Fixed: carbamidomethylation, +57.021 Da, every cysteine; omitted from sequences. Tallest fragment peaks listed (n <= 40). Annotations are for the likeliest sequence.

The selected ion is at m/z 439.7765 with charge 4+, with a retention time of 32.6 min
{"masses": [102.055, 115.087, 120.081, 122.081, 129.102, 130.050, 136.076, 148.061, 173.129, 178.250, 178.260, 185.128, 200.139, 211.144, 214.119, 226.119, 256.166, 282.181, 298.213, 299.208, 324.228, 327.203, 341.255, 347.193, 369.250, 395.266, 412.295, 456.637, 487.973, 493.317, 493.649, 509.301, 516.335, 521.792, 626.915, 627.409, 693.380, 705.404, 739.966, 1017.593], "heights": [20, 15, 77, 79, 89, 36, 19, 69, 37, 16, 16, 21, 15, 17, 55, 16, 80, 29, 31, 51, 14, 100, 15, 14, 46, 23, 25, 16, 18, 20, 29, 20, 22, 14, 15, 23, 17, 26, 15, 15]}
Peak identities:
- 148.061: y1 +E
- 456.637: b11+++
- 130.050: y1-H2O
- 493.317: b4-H2O
- 626.915: b10-H2O++
- 627.409: b10-NH3++
- 739.966: b12-NH3++
- 102.055: immonium E
- 136.076: immonium Y
Hits:
- QLLRLKKYKVPQLE | 0.60
Measured neutral mass: 1755.077 Da

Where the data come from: The analysed material came from Homo sapiens. Experimental condition: material: cell lysate affinity pull-down; extract: anti-HA pull-down. For digestion, Glu-C was used. Spectra were recorded on Orbitrap Fusion Lumos using HCD fragmentation.